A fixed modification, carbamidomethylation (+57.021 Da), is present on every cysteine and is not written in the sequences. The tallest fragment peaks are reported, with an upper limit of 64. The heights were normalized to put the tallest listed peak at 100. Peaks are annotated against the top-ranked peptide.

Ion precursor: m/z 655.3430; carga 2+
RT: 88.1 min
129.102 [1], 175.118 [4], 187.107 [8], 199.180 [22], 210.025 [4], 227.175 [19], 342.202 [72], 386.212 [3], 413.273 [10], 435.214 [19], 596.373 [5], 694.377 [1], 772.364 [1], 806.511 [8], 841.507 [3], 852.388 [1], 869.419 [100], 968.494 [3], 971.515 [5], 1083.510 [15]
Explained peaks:
mz,ion
175.12,y1
386.21,y3
772.36,y7
869.42,y8
435.21,y8²⁺
968.49,y9
1083.51,y10
227.18,b2
342.20,b3
852.39,y8-NH3
199.18,a2
Assignment: LLDVPNGTNPNR
Est. probability: 0.99
Modified residues: none
Share of listed intensity explained: 85%
Backbone bonds with an ion: 6 of 11
Source protein: Endolytic murein transglycosylase (yceG, Q88LL2)
Location: 52-63

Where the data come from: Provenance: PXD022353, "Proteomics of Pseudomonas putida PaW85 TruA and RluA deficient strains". The specimen is from Pseudomonas putida KT2440. The sample: strain: PaW85 (KT2440 isogenic); material: whole cells; genotype: wild type; medium: M9 glucose + casamino acids; time: mid-log phase. Protein cleavage by trypsin. Tandem mass spectra were obtained on LTQ Orbitrap XL.